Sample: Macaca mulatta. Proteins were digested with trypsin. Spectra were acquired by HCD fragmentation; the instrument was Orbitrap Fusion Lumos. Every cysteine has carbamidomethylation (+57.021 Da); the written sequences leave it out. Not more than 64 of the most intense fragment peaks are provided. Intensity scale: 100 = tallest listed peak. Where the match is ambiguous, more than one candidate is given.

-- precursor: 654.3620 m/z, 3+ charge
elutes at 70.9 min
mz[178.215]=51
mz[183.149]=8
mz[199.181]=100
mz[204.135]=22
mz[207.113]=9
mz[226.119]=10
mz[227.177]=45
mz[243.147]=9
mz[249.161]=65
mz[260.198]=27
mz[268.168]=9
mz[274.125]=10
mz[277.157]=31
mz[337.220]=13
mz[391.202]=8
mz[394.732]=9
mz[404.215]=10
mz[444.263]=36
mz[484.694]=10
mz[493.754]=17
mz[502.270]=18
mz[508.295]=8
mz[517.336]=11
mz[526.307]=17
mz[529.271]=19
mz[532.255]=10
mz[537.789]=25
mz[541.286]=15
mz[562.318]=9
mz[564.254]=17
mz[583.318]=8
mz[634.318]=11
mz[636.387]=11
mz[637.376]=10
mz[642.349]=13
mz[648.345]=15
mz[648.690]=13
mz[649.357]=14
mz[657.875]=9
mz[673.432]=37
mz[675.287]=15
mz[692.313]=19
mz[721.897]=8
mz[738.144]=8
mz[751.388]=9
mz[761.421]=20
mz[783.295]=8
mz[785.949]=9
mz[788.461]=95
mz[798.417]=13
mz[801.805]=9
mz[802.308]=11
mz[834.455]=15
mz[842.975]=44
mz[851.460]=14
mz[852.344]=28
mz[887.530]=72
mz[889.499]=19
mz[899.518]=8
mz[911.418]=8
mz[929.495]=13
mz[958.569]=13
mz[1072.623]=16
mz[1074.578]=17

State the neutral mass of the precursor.
1960.064 Da, the result of (m/z minus 1.00728) times 3.

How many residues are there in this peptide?
Number of residues: 17.

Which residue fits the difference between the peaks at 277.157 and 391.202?
A difference of 114.045 is observed; it matches asparagine (N), residue mass 114.043.

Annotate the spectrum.
260.198,y(2) +IK
517.336,y(4) +KE
673.432,y(6) +GV
337.220,y(6)++
788.461,y(7) +N[Deamidated]
394.732,y(7)++
887.530,y(8) +V
444.263,y(8)++
958.569,y(9) +A
1072.623,y(10) +N
721.897,y(13)++ +EIQ
785.949,y(14)++ +K
842.975,y(15)++ +N
562.318,y(15)+++
899.518,y(16)++ +L
277.157,b(2) +YL
391.202,b(3) +N
648.345,b(5) +KE
761.421,b(6) +I
889.499,b(7) +Q
502.270,b(8)++ +N
1074.578,b(9) +A
537.789,b(9)++
851.460,b(15)++
834.455,y(15)-NH3++
493.754,b(8)-NH3++
529.271,b(9)-NH3++
249.161,a(2)
648.690,precursor-NH3+++
243.147,int(NK)

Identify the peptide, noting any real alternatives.
YLNKEIQNAVN[Deamidated]GVKEIK 0.99